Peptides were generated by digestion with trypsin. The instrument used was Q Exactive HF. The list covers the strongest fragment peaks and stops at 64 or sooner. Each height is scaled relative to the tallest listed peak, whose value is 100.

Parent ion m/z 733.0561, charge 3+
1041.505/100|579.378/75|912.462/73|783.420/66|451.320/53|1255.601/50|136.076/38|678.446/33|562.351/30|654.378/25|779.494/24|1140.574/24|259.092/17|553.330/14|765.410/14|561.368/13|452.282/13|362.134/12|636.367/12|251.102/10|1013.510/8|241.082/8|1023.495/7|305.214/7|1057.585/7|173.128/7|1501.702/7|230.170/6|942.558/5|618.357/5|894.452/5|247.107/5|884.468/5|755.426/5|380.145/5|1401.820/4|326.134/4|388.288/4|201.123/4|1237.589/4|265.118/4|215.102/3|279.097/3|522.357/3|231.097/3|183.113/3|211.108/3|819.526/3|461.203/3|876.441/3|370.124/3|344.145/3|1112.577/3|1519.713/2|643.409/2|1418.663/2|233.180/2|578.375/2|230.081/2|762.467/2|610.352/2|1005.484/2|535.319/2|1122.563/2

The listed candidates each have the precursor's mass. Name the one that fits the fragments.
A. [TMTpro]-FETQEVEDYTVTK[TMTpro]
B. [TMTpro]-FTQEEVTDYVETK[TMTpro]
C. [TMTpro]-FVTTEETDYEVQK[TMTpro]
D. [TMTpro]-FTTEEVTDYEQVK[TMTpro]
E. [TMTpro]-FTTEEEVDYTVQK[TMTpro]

Answer: E
b and y ion matches: 2 for A, 3 for B, 6 for C, 9 for D and 16 for E.

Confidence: secure
Ion assignments: b_6 (1041.505), y_2 (579.378), b_5 (912.462), b_4 (783.420), y_1 (451.320), b_8 (1255.601), imm Y (136.076), y_3 (678.446), y_2-NH3 (562.351), b_3 (654.378), y_4 (779.494), b_7 (1140.574), internal EE (259.092), b_2 (553.330), b_4-H2O (765.410), y_2-H2O (561.368), b_1 (452.282), internal DYT-H2O (362.134), b_3-H2O (636.367), internal DY-CO (251.102), a_6 (1013.510), internal EE-H2O (241.082), b_6-H2O (1023.495), whole tag (305.214), y_6 (1057.585), internal TV-CO (173.128), b_10-H2O (1501.702), y_5 (942.558), b_5-H2O (894.452), internal YT-H2O (247.107), a_5 (884.468), a_4 (755.426), internal DYT (380.145), internal EVD-H2O (326.134), internal TV (201.123), b_8-H2O (1237.589), internal YT (265.118), internal VD (215.102), internal DY (279.097), internal TE (231.097), internal TV-H2O (183.113), internal EVD (344.145), a_7 (1112.577), b_10 (1519.713), b_9 (1418.663), y_4-NH3 (762.467), b_2-H2O (535.319), b_7-H2O (1122.563)